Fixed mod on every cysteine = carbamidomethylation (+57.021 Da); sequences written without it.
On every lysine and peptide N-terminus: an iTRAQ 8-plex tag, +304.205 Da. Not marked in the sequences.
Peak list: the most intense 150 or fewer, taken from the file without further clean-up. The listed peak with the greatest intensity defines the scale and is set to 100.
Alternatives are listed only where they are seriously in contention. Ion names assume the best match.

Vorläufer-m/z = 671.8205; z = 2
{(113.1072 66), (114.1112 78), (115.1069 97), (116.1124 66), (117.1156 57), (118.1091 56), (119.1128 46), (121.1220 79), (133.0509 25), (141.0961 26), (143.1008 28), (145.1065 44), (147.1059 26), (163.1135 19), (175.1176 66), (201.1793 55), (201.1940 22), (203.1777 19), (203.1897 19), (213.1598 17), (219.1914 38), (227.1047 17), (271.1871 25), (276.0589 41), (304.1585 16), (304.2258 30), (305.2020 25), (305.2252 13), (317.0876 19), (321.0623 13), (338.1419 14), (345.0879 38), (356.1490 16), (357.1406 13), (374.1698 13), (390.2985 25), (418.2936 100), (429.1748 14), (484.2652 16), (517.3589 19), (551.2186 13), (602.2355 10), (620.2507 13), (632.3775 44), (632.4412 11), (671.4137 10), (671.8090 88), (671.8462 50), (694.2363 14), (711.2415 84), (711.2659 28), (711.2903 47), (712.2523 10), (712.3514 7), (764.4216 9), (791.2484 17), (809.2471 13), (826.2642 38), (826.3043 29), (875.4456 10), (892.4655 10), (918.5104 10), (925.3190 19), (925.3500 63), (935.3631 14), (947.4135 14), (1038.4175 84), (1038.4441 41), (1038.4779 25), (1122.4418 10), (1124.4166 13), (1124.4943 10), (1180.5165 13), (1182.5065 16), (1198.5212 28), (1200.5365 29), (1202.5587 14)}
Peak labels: {"175.1176": "y1 +R", "304.1585": "y2 +E", "551.2186": "y4 +CS", "711.2415": "y5 +C", "826.2642": "y6 +D", "925.3500": "y7 +V", "418.2936": "b1 +L", "517.3589": "b2 +V", "632.3775": "b3 +D", "374.1698": "y3-17", "809.2471": "y6-17", "390.2985": "a1", "113.1072": "tag reporter", "114.1112": "tag reporter", "115.1069": "tag reporter", "116.1124": "tag reporter", "117.1156": "tag reporter", "118.1091": "tag reporter", "119.1128": "tag reporter", "121.1220": "tag reporter"}
Candidate peptides:
#1 LVDCCSER (prob. 0.99)
Elemental formula: C46[13C]7H91N16[15N]O19S2
Theoretical neutral mass: 1341.6324 Da
Mass error: -4.4 ppm
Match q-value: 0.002
Protein: MAP kinase-activating death domain protein (Madd, O08873)
Protein positions: 198-205
Protein's organism: Rattus norvegicus
Stretches of unproven order: C5-S6

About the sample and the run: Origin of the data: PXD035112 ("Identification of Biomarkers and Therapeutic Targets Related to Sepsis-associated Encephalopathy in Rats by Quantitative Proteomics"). The analysed material came from Rattus norvegicus. Proteins were digested with trypsin. The mass spectrometer used for acquisition was TripleTOF 5600.